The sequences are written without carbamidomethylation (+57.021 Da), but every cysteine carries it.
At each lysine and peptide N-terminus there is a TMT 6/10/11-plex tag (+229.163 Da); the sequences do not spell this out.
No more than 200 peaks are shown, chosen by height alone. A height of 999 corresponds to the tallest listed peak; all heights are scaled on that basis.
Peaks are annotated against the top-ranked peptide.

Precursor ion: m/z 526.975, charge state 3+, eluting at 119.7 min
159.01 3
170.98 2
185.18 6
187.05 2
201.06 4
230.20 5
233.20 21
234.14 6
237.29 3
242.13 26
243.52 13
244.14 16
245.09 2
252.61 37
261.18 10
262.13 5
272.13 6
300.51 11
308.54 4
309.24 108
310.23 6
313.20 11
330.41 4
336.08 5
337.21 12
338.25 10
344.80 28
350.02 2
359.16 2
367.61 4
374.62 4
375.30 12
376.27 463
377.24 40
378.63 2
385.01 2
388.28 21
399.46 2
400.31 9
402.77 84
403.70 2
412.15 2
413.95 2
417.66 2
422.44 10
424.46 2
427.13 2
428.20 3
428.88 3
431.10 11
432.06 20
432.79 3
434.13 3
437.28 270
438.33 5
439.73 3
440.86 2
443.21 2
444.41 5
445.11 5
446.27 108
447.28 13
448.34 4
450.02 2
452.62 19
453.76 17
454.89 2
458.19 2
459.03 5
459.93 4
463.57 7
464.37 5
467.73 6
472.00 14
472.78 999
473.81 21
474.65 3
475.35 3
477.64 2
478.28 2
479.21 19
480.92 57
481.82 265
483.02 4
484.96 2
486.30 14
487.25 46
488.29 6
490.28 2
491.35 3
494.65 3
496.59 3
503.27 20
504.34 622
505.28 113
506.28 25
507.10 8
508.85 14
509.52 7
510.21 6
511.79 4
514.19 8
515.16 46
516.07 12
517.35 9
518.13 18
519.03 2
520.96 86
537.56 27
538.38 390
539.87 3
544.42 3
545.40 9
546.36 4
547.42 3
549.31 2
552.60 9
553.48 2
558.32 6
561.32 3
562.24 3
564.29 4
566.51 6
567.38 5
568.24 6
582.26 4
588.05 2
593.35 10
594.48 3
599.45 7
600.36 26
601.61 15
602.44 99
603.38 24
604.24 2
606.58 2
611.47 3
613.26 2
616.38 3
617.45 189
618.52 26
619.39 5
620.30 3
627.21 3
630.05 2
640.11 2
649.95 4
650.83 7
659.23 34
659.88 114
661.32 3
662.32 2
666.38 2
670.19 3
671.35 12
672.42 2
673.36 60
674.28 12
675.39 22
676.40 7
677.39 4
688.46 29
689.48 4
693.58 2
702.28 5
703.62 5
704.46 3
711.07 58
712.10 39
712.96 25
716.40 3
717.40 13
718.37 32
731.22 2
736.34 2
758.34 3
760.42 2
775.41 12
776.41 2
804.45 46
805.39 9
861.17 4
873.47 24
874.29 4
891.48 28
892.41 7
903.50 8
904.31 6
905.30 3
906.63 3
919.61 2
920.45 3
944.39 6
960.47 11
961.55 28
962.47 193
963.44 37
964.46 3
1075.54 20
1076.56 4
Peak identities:
376.27 y1
504.34 y2
617.45 y3
309.24 y3²⁺
688.46 y4
344.80 y4²⁺
388.28 y5²⁺
673.36 b4
804.45 b5
402.77 b5²⁺
891.48 b6
962.47 b7
481.82 b7²⁺
538.38 b8²⁺
602.44 b9²⁺
487.25 y2-NH3
600.36 y3-NH3
873.47 b6-H2O
437.28 b6-H2O²⁺
472.78 b7-H2O²⁺
446.27 a2 or b6²⁺
520.96 parent-H2O³⁺
377.24 y1 isotope
488.29 y2-NH3 isotope
505.28 y2 isotope
618.52 y3 isotope
674.28 b4 isotope
689.48 y4 isotope
805.39 b5 isotope
874.29 b6-H2O isotope
892.41 b6 isotope
963.44 b7 isotope
Proposed sequence: IMAQMSALQK
Reliability: 0.99
Mods: only the fixed ones | Chemical formula: C63[13C]8H125N15[15N]2O18S2 | Explained intensity: 75% | Bonds covered: 6 of 9 | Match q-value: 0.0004 | Protein match: E3 ubiquitin-protein ligase UBR1 (UBR1, Q8IWV7) | Position in protein: 1033-1042 | Observed mass: 1577.903 Da

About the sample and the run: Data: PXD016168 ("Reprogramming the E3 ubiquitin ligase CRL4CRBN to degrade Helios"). The sample derives from Homo sapiens. Recorded for this sample: run type: fraction series; strain: Jurkat; material: cells; health: T-cell acute lymphoblastic leukemia cell line; time: 4 hours; tmt channels: vehicle (DMSO) x3, ALV1 1 µM, ALV2 1 µM; fraction: 2. Proteolytic enzyme: trypsin. Fragmentation by CID; spectra measured on Orbitrap Fusion Lumos. MS2 resolution: low (0.5 m/z tolerance).